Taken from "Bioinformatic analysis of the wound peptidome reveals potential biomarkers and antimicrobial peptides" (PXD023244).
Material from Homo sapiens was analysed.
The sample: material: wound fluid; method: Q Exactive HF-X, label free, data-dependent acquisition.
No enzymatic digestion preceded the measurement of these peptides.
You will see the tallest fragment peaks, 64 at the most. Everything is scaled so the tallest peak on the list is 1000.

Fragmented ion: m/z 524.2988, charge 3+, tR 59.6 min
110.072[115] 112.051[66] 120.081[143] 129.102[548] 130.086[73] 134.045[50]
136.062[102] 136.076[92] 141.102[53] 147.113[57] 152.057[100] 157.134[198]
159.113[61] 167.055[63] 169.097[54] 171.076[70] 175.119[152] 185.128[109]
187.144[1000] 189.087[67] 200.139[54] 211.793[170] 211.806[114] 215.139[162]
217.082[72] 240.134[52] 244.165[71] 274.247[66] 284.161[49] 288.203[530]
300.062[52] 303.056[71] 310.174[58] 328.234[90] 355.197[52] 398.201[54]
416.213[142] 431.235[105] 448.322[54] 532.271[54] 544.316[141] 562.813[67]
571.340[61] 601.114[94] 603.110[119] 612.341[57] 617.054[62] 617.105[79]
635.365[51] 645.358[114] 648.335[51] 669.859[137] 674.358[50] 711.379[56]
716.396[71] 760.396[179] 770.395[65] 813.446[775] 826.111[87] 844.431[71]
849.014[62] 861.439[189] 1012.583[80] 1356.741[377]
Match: TLSEKAKPALEDLR
P(correct): 99%
Other contenders: none close
Mods: none | Elemental formula: C68H119N19O23 | Precursor error: +1.2 ppm | Protein match: Apolipoprotein A-I (APOA1, P02647) | Position in protein: 226-239 | Neutral mass: 1569.875 Da | Order taken from the database: T1-L2, E4-K5, A6-K7, E11-D12
Assignments: internal PA-CO 141.102 | internal AL-CO 157.134 | internal PA 169.097 | y1 175.119 | internal AL 185.128 | a2 187.144 | internal SE-CO 189.087 | internal KA 200.139 | b2 215.139 | internal SE 217.082 | b3-H2O 284.161 | y2 288.203 | internal KAK 328.234 | internal SEKA 416.213 | y4 532.271 | b6-H2O 612.341 | y11²⁺ 635.365 | y5 645.358 | y6 716.396 | y7 813.446 | y9 1012.583 | y12 1356.741